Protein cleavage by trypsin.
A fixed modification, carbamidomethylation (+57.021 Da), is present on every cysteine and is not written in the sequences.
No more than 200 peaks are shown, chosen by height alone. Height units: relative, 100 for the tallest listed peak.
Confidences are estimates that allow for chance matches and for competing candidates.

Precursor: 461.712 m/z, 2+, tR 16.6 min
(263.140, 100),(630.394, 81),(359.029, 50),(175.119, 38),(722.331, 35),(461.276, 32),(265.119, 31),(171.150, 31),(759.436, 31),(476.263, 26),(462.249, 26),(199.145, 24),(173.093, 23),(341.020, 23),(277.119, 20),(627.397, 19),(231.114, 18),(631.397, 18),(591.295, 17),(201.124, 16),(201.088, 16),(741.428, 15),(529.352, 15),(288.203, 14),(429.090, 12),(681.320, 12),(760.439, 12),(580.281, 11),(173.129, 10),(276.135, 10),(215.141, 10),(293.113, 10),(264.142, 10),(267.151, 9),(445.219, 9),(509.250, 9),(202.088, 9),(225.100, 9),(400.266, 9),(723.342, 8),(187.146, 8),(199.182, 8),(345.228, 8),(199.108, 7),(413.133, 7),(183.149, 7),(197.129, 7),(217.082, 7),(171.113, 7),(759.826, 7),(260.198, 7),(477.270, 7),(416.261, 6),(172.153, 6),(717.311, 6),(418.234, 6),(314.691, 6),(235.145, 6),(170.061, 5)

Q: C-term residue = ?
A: Arginine (R).

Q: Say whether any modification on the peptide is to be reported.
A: No modification to report.

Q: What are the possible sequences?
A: AEMDMGLR 0.90

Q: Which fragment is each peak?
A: 173.093: a2 | 175.119: y1 | 201.088: b2 | 288.203: y2 | 345.228: y3 | 476.263: y4 | 477.270: y4 iso1 | 591.295: y5 | 722.331: y6

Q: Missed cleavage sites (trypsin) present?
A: None present.

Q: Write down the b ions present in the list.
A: b2.